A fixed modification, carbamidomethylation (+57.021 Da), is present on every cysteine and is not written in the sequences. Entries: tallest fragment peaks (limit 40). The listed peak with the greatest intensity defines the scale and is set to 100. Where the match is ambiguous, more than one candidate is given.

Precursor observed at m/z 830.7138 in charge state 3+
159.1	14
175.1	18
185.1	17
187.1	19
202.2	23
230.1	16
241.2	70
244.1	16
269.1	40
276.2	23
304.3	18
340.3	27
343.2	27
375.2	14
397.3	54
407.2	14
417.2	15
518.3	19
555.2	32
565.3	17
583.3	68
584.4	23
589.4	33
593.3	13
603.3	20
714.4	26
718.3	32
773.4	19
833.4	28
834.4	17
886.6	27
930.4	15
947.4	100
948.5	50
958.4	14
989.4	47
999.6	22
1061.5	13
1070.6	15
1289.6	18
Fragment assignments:
- 947.4: y8
- 241.2: a2
- 583.3: b5
- 397.3: b4
- 948.5: y8+i
- 989.4: b8
- 269.1: b2
- 589.4: y5
- 718.3: y6
- 833.4: y7
- 340.3: b3
- 714.4: b6
- 584.4: b5+i
- 518.3: y4
- 304.3: y2
- 175.1: y1
- 1289.6: y11
- 834.4: y7+i
- 565.3: b5-H2O
- 417.2: y3
- 930.4: y8-NH3
- 159.1: immonium W
Proposed sequence: (+26.02)-ELAGWMCDVLDNINDEATIER
Chance of being right: 90%
Could also be: none found
PTMs: an acetaldehyde adduct on the N-terminus; Explained intensity: 69%; Bonds covered: 15 of 20; Observed mass: 2489.120 Da

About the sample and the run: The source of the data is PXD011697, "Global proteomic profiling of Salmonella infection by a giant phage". The biological material was derived from Salmonella phage SPN3US. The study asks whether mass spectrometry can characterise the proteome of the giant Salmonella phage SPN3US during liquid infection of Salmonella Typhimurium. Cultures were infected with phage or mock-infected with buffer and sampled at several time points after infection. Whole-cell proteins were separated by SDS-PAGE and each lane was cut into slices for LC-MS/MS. Recorded for this sample: material: cells; medium: M9CA medium with glucose. Proteins were digested with trypsin. The instrument used was Orbitrap Fusion Lumos. Fragments were measured at unit resolution, so match them within 0.5 m/z.